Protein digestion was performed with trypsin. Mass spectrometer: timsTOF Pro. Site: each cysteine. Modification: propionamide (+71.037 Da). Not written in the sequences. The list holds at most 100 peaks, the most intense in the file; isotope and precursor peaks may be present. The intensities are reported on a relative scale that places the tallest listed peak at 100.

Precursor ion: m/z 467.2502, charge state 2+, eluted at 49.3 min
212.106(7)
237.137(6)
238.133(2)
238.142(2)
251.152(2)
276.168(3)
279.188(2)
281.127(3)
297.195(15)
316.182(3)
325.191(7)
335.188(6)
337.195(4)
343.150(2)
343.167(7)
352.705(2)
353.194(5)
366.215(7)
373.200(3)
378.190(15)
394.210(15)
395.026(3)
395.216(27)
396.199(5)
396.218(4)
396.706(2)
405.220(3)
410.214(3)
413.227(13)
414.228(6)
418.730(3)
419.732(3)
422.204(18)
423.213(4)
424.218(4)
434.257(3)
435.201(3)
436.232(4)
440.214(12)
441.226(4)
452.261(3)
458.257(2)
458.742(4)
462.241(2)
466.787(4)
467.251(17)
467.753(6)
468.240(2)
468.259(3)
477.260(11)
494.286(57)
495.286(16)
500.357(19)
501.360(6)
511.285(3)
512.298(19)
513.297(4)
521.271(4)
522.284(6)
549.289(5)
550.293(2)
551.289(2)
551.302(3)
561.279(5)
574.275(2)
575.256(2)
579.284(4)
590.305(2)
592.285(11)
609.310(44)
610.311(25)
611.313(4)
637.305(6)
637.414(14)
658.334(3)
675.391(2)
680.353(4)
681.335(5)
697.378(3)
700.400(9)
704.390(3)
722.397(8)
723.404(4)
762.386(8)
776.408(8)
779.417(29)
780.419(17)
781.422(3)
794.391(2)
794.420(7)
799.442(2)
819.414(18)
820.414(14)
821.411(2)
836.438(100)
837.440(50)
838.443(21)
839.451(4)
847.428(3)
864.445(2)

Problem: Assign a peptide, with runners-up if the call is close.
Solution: PGGLFWTR
Assignment confidence: 99%

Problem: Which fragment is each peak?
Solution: 276.168 = y2+ | 462.241 = y3+ | 609.310 = y4+ | 722.397 = y5+ | 779.417 = y6+ | 836.438 = y7+ | 418.730 = y7++ | 212.106 = b3+ | 325.191 = b4+ | 658.334 = b6+ | 592.285 = y4-NH3+ | 704.390 = y5-H2O+ | 353.194 = y5-NH3++ | 762.386 = y6-NH3+ | 819.414 = y7-NH3+ | 410.214 = y7-NH3++ | 458.742 = parent-NH3++ | 467.251 = parent++ | 435.201 = FWT internal | 467.753 = parent++ iso1 | 468.259 = parent++ iso2 | 610.311 = y4+ iso1 | 611.313 = y4+ iso2 | 723.404 = y5+ iso1 | 780.419 = y6+ iso1 | 781.422 = y6+ iso2 | 820.414 = y7-NH3+ iso1 | 821.411 = y7-NH3+ iso2 | 837.440 = y7+ iso1 | 838.443 = y7+ iso2 | 839.451 = y7+ iso3

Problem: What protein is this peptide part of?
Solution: Proteasome activator complex subunit 4 (PSME4, Q14997), residues 70 to 77.